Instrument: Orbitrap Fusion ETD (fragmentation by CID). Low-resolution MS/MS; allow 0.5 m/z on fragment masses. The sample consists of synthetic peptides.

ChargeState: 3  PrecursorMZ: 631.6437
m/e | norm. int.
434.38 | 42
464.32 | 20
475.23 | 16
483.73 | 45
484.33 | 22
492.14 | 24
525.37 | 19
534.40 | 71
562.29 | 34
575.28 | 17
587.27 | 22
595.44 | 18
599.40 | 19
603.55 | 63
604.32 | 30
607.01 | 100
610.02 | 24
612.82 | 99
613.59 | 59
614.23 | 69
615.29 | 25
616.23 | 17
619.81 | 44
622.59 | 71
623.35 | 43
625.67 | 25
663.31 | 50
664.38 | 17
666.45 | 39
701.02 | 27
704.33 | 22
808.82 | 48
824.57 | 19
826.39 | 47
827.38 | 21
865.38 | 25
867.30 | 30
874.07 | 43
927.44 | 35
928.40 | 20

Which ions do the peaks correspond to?
475.23 y(4)
562.29 y(5) +S
663.31 y(6) +T
826.39 y(7) +Y
927.44 y(8) +T
464.32 y(8)^2
595.44 y(10)^2 +YV
704.33 b(6)
867.30 b(7) +Y
434.38 b(7)^2
483.73 b(8)^2 +V
534.40 b(9)^2 +T
666.45 b(11)^2 +YT
824.57 b(14)^2 +SQT
874.07 b(15)^2 +V
525.37 b(9)-18^2
701.02 b(12)-18^2
625.67 parent-18^3
664.38 y(6) M+1
827.38 y(7) M+1
928.40 y(8) M+1

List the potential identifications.
HDPWPAYVTYTSQTVK
Probability: 0.99

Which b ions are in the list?
b6, b7, b8, b9, b11, b14 and b15.

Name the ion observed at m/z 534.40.
m/z 534.40, ion b(9)^2, the first 9 residues (HDPWPAYVT), charge 2+.

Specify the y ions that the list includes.
y4, y5, y6, y7, y8 and y10.